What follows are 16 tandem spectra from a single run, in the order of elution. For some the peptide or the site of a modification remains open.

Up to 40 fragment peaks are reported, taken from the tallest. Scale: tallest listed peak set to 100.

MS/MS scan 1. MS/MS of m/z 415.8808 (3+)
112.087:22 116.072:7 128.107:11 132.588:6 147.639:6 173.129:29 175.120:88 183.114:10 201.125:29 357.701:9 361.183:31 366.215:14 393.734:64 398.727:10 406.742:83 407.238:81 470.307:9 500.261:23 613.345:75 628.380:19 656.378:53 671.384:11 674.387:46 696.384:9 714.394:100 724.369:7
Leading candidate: none found

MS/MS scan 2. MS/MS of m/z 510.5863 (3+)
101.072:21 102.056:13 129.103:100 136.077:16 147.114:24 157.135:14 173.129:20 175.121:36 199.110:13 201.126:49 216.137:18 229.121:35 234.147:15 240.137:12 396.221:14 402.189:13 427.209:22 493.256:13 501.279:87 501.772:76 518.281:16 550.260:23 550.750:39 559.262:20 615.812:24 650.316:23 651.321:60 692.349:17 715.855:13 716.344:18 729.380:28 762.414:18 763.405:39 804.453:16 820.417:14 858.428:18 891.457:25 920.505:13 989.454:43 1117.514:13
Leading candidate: VEALQMESSKHDR
Confidence: 90%
Elemental formula: C62H104N20O23S
Precursor error: +4.4 ppm
Protein match: DUF1640 domain-containing protein (DEACI_0898, A0A8S0VY72)
Residues: 96-108
Ion assignments: 175.121 = y1 +R | 427.209 = y3 +HD | 729.380 = y6 +SSK | 989.454 = y8 +ME | 1117.514 = y9 +Q | 559.262 = y9²⁺ | 615.812 = y10²⁺ +L | 651.321 = y11²⁺ +A | 715.855 = y12²⁺ +E | 229.121 = b2 +VE | 550.260 = y9-H2O²⁺ | 550.750 = y9-NH3²⁺ | 201.126 = a2 | 101.072 = immonium Q | 102.056 = immonium E

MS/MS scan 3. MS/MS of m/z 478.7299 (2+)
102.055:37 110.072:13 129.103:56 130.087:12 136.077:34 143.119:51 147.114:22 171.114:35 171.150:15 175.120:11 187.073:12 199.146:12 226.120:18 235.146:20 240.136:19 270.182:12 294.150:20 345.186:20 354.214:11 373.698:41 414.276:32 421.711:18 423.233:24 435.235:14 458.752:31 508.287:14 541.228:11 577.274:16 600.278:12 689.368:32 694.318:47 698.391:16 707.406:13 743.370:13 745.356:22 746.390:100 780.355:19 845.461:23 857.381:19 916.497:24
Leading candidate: VYGSDYPR
Confidence: 80%
Ion assignments: 175.120 = y1 +R | 435.235 = y3 +YP | 694.318 = y6 +GSD | 857.381 = y7 +Y | 235.146 = a2 | 136.077 = immonium Y
Probable second peptide in the scan: EKPQEGEVVAVGPGKMEK [z=4] - 147.114 = y1 | 689.368 = y6 | 746.390 = y7 | 845.461 = y8 | 916.497 = y9

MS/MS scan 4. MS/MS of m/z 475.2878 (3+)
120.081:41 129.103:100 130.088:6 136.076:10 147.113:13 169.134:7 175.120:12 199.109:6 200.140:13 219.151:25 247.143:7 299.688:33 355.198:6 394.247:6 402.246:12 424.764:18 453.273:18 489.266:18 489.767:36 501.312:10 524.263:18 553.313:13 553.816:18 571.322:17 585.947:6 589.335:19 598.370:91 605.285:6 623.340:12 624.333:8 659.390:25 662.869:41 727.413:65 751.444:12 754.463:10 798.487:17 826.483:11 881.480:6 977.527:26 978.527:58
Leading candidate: RVVESVGVPVQVR
Confidence: 99%
Elemental formula: C62H110N20O18
Precursor error: +7.6 ppm
Protein match: Glutamate mutase epsilon subunit (glmE, A0A8S0VVH7)
Residues: 137-149
Ion assignments: 175.120 = y1 +R | 402.246 = y3 +QV | 501.312 = y4 +V | 598.370 = y5 +P | 299.688 = y5²⁺ | 754.463 = y7 +GV | 571.322 = b5 | 727.413 = b7 +VG | 826.483 = b8 +V | 553.313 = b5-H2O | 798.487 = a8

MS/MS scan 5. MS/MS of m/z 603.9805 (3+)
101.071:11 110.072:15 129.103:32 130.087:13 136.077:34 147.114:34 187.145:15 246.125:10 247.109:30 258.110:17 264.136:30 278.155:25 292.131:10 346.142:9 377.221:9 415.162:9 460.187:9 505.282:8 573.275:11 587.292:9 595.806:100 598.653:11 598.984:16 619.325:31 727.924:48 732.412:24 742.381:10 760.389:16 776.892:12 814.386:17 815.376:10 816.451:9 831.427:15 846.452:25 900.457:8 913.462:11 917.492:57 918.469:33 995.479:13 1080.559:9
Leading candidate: no reliable match
A peptide near this m/z would explain some peaks: QYANLNQVMK [z=2] - 147.114 = y1 | 278.155 = y2 | 292.131 = b2 | 377.221 = y3 | 505.282 = y4 | 619.325 = y5 | 732.412 = y6 | 846.452 = y7 | 917.492 = y8

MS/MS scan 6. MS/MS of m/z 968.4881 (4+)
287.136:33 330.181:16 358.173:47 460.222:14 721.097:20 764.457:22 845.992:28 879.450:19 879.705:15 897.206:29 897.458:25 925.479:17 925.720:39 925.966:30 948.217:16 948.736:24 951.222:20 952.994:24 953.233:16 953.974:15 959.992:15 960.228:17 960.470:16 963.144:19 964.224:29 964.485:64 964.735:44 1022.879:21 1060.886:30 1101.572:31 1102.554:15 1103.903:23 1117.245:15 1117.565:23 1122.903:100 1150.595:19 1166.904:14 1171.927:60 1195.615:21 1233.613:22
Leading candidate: no reliable match

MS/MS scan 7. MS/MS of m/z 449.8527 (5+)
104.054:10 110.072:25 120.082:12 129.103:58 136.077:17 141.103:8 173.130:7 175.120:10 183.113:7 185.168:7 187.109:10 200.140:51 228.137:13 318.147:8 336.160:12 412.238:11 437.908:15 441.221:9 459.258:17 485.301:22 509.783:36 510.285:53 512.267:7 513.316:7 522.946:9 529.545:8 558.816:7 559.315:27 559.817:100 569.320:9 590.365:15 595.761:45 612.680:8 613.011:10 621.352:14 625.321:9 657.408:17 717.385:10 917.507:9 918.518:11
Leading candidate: unassigned

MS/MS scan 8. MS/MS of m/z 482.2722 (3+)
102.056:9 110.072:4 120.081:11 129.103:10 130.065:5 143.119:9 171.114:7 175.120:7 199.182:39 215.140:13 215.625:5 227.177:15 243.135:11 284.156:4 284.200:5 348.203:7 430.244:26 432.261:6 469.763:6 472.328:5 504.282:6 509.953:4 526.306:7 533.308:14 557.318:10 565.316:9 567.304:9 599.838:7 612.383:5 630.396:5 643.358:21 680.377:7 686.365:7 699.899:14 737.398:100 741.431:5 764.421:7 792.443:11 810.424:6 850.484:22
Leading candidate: RLTWEEGTALLR
Confidence: 90%
Elemental formula: C64H105N19O19
Precursor error: +7.9 ppm
Protein match: Cyclic dehypoxanthine futalosine synthase (mqnC, A0A8S0VXA0)
Residues: 17-28
Ion assignments: 175.120 = y1 +R | 472.328 = y4 +ALL | 630.396 = y6 +GT | 557.318 = b4 | 686.365 = b5 +E | 612.383 = y6-H2O | 741.431 = y7-H2O | 102.056 = immonium E
Probable second peptide in the scan: ILGFTGSLR [z=2] - 227.177 = b2 | 284.200 = b3 | 432.261 = y4 | 533.308 = y5 | 680.377 = y6 | 737.398 = y7 | 850.484 = y8

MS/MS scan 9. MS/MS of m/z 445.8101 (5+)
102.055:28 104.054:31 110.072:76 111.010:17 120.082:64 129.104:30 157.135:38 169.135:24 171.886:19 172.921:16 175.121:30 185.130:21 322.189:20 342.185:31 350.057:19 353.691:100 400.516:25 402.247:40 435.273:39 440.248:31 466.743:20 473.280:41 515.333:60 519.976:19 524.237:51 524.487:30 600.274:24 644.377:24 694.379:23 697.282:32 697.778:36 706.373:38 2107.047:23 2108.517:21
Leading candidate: IEEFHQEIHDMDEHLFR
Confidence: 90%
Elemental formula: C98H141N27O31S
Precursor error: +6.0 ppm
Protein match: Uncharacterized protein (DEACI_0266, A0A8S0X2Z7)
Residues: 231-247
Ion assignments: 175.121 = y1 +R | 322.189 = y2 +F | 435.273 = y3 +L | 600.274 = y9²⁺ | 400.516 = y9³⁺ | 342.185 = y5-H2O²⁺ | 102.055 = immonium E | 104.054 = immonium M | 110.072 = immonium H | 120.082 = immonium F

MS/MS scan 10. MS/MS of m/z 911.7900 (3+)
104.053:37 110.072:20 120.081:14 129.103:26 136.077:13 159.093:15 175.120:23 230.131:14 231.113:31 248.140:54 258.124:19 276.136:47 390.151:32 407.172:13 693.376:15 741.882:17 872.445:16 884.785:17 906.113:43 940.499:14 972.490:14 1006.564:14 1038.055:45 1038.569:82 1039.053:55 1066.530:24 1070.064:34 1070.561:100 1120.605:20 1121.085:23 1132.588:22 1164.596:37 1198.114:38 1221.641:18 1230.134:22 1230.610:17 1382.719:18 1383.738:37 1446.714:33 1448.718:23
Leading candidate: QFMSTPVIM(ox)VHPNDTIADTIALM(ox)R
Confidence: 90%
Elemental formula: C118H193N31O37S3
Precursor error: +5.3 ppm
Protein match: CBS domain protein (DEACI_0430, A0A8S0WVR3)
Residues: 5-28
Ion assignments: 175.120 = y1 +R | 1120.605 = y10 | 1446.714 = y13 +PND | 1070.064 = y19²⁺ | 276.136 = b2 +QF | 407.172 = b3 +M | 1038.055 = y19-CH4SO²⁺ | 258.124 = b2-H2O | 390.151 = b3-NH3 | 248.140 = a2 | 906.113 = p-NH3³⁺ | 693.376 = int(PVIM(ox)VH) | 104.053 = immonium M | 110.072 = immonium H | 120.081 = immonium F

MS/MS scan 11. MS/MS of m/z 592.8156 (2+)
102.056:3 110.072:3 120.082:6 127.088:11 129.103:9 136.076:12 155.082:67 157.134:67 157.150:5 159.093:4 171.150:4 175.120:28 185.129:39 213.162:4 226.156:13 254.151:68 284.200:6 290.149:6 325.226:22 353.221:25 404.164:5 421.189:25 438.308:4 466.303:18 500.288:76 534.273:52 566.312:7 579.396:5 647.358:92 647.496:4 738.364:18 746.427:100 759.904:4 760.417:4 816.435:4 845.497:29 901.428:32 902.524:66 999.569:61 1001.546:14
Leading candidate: ALVYGDLFMR
Confidence: 75%
Ion assignments: 175.120 = y1 +R | 566.312 = y4 +LFM | 738.364 = y6 +GD | 901.428 = y7 +Y | 185.129 = b2 +AL | 284.200 = b3 +V | 157.134 = a2 | 120.082 = immonium F | 136.076 = immonium Y
Probable second peptide in the scan: ALPGVVLIMDR [z=2] - 290.149 = y2 | 421.189 = y3 | 534.273 = y4 | 647.358 = y5 | 746.427 = y6 | 845.497 = y7 | 902.524 = y8 | 999.569 = y9

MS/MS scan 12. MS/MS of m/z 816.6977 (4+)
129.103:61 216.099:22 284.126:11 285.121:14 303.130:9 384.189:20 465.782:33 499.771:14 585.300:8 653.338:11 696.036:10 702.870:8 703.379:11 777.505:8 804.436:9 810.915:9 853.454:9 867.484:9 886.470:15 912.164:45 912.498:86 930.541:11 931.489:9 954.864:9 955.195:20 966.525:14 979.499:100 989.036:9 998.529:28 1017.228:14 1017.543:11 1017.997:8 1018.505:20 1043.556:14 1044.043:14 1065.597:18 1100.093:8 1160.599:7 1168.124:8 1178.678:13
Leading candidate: SQSVKPPELVIKPVQNDMEVDIPEFLRR
Confidence: 90%
Elemental formula: C145H239N39O44S
Precursor error: +7.1 ppm
Protein match: Cell division protein FtsZ (ftsZ, A0A8S0WHS3)
Residues: 320-347
Ion assignments: 930.541 = y7 | 465.782 = y7²⁺ | 702.870 = y11²⁺ | 979.499 = y16²⁺ | 653.338 = y16³⁺ | 1043.556 = y17²⁺ +K | 696.036 = y17³⁺ | 1100.093 = y18²⁺ +I | 804.436 = y20³⁺ +LV | 912.164 = y23³⁺ +PPE | 954.864 = y24³⁺ +K | 216.099 = b2 +SQ | 303.130 = b3 +S | 853.454 = b8 | 966.525 = b9 +L | 1065.597 = b10 +V | 1178.678 = b11 +I | 703.379 = y5-NH3 | 285.121 = b3-H2O | 384.189 = b4-H2O | 912.498 = y23³⁺ iso1 | 955.195 = y24³⁺ iso1

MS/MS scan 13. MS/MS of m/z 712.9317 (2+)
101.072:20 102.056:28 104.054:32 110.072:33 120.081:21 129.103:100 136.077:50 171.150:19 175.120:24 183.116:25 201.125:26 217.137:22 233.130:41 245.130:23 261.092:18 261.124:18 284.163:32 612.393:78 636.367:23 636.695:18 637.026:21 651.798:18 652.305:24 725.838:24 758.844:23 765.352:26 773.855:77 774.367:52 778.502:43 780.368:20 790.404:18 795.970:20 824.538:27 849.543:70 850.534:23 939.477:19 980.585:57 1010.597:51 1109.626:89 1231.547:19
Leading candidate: VTTLGELVPILNR
Confidence: 90%
Elemental formula: C64H113N17O19
Precursor error: +6.3 ppm
Protein match: CO-methylating acetyl-CoA synthase (DEACI_1304, A0A8S0WGF2)
Residues: 73-85
Ion assignments: 175.120 = y1 +R | 612.393 = y5 | 824.538 = y7 +LV | 1010.597 = y9 +GE | 201.125 = b2 +VT | 183.116 = b2-H2O | 284.163 = b3-H2O | 102.056 = immonium E

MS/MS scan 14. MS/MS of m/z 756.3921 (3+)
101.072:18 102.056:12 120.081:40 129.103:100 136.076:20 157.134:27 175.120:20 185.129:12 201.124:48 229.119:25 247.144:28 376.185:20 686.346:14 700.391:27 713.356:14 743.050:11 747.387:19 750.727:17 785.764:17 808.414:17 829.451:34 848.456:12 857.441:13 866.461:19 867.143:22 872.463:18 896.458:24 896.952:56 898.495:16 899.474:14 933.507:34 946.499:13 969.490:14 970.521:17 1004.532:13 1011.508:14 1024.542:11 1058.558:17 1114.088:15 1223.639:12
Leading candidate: unknown

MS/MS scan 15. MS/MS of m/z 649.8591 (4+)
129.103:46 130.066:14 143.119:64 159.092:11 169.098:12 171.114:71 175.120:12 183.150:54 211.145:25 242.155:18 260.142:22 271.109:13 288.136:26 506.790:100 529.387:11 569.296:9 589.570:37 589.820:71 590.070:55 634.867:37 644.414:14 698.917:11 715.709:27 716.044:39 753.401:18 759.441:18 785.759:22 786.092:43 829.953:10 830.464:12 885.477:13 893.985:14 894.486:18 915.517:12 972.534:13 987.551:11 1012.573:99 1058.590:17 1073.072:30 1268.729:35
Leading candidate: GLAPLSDGVQMMKPIADLDDLLKR
Confidence: 99%
Elemental formula: C113H194N30O35S2
Precursor error: +11.9 ppm
Protein match: fructose-bisphosphate aldolase (DEACI_0562, A0A8S0WYF7)
Residues: 117-140
Ion assignments: 175.120 = y1 +R | 529.387 = y4 +LLK | 644.414 = y5 +D | 759.441 = y6 +D | 987.551 = y8 +DL | 1058.590 = y9 +A | 1268.729 = y11 +PI | 634.867 = y11²⁺ | 698.917 = y12²⁺ +K | 829.953 = y14²⁺ +MM | 893.985 = y15²⁺ +Q | 1073.072 = y19²⁺ | 715.709 = y19³⁺ | 753.401 = y20³⁺ +L | 785.759 = y21³⁺ +P | 589.570 = y21⁴⁺ | 171.114 = b2 +GL | 885.477 = y15-NH3²⁺ | 143.119 = a2 | 569.296 = int(PLSDGV) | 589.820 = y21⁴⁺ iso1 | 590.070 = y21⁴⁺ iso2 | 716.044 = y19³⁺ iso1 | 786.092 = y21³⁺ iso1 | 894.486 = y15²⁺ iso1

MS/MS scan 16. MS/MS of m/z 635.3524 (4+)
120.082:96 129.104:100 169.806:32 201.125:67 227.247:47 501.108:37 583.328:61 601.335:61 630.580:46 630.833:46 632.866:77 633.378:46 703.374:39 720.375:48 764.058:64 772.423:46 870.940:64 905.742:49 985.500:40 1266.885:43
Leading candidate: KVITDHSTIGIVVTTDGSITDIPR
Confidence: 60%
Ion assignments: 601.335 = y5 | 772.423 = y15²⁺ | 583.328 = b11²⁺ | 632.866 = b12²⁺ +V

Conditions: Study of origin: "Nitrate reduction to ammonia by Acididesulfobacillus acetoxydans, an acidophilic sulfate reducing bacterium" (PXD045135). This sample is of Acididesulfobacillus acetoxydans origin. Acididesulfobacillus acetoxydans, an acidophilic sulfate reducer, was grown with nitrate or sulfate as electron acceptor to find enzymes of dissimilatory nitrate reduction to ammonium. Comparative proteomics of four biological replicates per condition was performed. Enzyme used for proteolysis: trypsin. Acquisition: HCD on Orbitrap Exploris 480.